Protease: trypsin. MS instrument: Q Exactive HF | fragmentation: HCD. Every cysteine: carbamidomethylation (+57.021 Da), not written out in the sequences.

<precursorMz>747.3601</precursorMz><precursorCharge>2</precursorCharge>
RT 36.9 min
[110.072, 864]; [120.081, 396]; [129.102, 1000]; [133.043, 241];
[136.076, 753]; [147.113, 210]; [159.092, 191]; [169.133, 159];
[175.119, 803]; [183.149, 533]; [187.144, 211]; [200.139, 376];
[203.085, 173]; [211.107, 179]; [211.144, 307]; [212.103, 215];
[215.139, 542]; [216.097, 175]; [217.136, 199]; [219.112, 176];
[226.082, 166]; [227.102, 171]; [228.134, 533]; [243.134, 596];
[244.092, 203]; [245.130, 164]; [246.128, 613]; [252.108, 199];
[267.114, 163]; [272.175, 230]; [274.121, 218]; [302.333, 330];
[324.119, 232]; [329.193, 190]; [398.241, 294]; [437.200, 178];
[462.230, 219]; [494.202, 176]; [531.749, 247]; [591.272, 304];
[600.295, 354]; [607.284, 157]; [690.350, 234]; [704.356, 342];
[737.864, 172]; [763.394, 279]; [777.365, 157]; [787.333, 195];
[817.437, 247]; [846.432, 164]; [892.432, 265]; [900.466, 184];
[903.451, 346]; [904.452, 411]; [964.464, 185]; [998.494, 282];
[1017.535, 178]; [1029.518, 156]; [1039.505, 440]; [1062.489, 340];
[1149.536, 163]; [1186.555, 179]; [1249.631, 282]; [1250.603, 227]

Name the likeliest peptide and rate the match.
LTDAEM[Oxidation]LLETGER 99%

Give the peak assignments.
m/z 175.119: y1
m/z 462.230: y4
m/z 591.272: y5
m/z 704.356: y6
m/z 817.437: y7
m/z 964.464: y8
m/z 215.139: b2
m/z 903.451: b8
m/z 1029.518: y9-CH4SO
m/z 187.144: a2